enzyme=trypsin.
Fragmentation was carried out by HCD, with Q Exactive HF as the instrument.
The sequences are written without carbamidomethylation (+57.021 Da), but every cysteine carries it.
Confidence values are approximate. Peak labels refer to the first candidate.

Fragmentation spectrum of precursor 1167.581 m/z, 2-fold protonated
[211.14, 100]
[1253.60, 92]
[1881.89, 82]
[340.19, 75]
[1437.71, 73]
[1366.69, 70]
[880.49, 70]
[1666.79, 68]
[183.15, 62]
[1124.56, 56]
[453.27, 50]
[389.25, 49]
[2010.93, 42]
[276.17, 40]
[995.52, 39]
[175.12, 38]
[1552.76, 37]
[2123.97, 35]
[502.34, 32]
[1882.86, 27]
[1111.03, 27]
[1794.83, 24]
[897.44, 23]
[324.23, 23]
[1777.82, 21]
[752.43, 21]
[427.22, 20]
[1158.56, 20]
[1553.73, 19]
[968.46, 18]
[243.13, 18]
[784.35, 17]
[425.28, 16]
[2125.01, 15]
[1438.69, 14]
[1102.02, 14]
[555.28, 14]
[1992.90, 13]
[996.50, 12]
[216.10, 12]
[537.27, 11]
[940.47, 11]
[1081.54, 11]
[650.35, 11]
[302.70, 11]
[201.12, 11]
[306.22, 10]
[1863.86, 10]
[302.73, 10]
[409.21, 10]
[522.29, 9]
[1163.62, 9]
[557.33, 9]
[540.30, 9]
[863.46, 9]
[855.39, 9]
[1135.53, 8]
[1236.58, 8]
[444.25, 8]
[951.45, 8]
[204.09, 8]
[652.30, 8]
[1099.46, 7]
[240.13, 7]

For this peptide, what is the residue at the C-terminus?
It is arginine (R).

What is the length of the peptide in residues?
The peptide has 20 residues.

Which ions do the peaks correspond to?
y1 +R 175.12 | y2 +T 276.17 | y3 +I 389.25 | y4 +I 502.34 | y6 +SY 752.43 | y7 +Q 880.49 | y8 +D 995.52 | y9 +E 1124.56 | y10 +E 1253.60 | y11 +L 1366.69 | y12 +A 1437.71 | y13 +D 1552.76 | y14 +N 1666.79 | y15 +Q 1794.83 | y16 +S 1881.89 | y17 +E 2010.93 | y18 +L 2123.97 | y19^2 +P 1111.03 | b2 +LP 211.14 | b3 +L 324.23 | b4 +E 453.27 | b5 +S 540.30 | b8 +QND 897.44 | b9 +A 968.46 | b10 +L 1081.54 | y7-17 863.46 | y10-17 1236.58 | y15-17 1777.82 | y16-18 1863.86 | y17-18 1992.90 | y19-18^2 1102.02 | b3-18 306.22 | b5-18 522.29 | b6-18 650.35 | b9-17 951.45 | a2 183.15 | a4 425.28 | a9 940.47 | precursor-18^2 1158.56 | int SQ 216.10 | int LE 243.13 | int PLE 340.19 | int PLES 427.22 | int PLESQ 555.28

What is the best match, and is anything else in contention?
1. LPLESQNDALEEDQSYIITR - very strong

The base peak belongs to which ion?
The peak at m/z 211.14 comes from b2, that is, the first 2 residues (LP), charge 1+.

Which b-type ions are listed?
b2, b3, b4, b5, b8, b9 and b10.

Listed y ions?
y1, y2, y3, y4, y6, y7, y8, y9, y10, y11, y12, y13, y14, y15, y16, y17, y18 and y19.